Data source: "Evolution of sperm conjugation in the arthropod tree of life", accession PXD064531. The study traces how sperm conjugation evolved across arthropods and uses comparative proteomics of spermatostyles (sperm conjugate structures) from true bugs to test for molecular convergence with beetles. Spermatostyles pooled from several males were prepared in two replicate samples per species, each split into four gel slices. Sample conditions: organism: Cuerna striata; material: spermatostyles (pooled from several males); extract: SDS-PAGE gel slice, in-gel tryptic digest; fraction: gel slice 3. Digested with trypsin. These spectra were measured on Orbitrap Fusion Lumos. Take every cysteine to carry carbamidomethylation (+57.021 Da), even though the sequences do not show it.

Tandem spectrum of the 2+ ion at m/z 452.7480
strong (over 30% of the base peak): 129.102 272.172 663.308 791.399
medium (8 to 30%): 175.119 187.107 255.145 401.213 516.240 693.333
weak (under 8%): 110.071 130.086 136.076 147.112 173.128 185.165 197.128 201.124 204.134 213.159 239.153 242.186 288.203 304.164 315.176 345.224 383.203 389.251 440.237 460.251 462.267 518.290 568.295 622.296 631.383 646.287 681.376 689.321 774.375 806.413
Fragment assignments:
175.119	y1
272.172	y2
401.213	y3
516.240	y4
663.308	y5
791.399	y6
242.186	b2
389.251	b3
255.145	y2-NH3
383.203	y3-H2O
646.287	y5-NH3
774.375	y6-NH3
Leading candidate: LKFDEPR
ID confidence: 99%
Competing matches: none in contention
PTMs: none; Molecular formula: C41H65N11O12; Calculated monoisotopic mass: 903.4814 Da; Precursor mass error: +0.0 ppm; Intensity explained: 59%; Backbone bonds with an ion: 6 of 6